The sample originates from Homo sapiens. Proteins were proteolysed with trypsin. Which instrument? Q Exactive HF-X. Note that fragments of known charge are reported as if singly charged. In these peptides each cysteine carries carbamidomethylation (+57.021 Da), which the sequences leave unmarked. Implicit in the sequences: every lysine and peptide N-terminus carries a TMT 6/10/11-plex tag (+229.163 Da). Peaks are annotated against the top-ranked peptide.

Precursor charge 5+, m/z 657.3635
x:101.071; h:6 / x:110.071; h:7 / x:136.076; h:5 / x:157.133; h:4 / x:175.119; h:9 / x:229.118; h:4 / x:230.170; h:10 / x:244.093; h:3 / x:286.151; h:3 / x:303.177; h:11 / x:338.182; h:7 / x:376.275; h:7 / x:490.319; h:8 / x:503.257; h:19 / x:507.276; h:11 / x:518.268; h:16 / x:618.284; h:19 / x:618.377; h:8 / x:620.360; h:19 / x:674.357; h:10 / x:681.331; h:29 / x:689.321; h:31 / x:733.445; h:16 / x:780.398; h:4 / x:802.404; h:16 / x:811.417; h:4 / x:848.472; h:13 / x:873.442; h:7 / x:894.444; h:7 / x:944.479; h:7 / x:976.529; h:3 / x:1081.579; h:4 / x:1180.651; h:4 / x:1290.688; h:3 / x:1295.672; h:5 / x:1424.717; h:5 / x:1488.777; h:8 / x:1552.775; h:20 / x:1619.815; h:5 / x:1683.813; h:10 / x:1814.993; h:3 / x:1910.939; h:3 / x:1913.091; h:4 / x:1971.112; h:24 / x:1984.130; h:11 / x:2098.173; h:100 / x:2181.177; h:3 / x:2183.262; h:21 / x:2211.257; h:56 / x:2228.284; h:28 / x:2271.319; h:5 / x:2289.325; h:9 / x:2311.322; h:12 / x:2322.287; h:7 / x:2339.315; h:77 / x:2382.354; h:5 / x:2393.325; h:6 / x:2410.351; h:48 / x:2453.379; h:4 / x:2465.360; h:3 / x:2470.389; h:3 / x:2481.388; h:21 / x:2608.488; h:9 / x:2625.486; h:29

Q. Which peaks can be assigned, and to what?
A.
ion	m/z
y1 +R	175.119
y2 +Q	303.177
y4 +AE	503.257
y5 +D	618.284
y6 +A	689.321
y7 +I	802.404
y8 +A	873.442
y9 +A	944.479
b4	674.357
b5 +H	811.417
b10	1913.091
b11 +A	1984.130
b12 +N	2098.173
b13 +L	2211.257
b14 +Q	2339.315
b15 +A	2410.351
b16 +A	2481.388
y2-NH3	286.151
b14-NH3	2322.287
b15-NH3	2393.325
a13	2183.262
a14	2311.322
a15	2382.354
a16	2453.379
int(ID)	229.118
immonium Q	101.071
immonium H	110.071
intact tag	230.170

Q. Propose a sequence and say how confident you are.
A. SEIDHVKKQCANLQAAIADAEQR 99%

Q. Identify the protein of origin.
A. Keratin, type II cytoskeletal 6A (KRT6A, P02538), residues 393 to 415 (not unique: other genes encoding it, 1).

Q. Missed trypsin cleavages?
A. 2, namely after K7 and K8.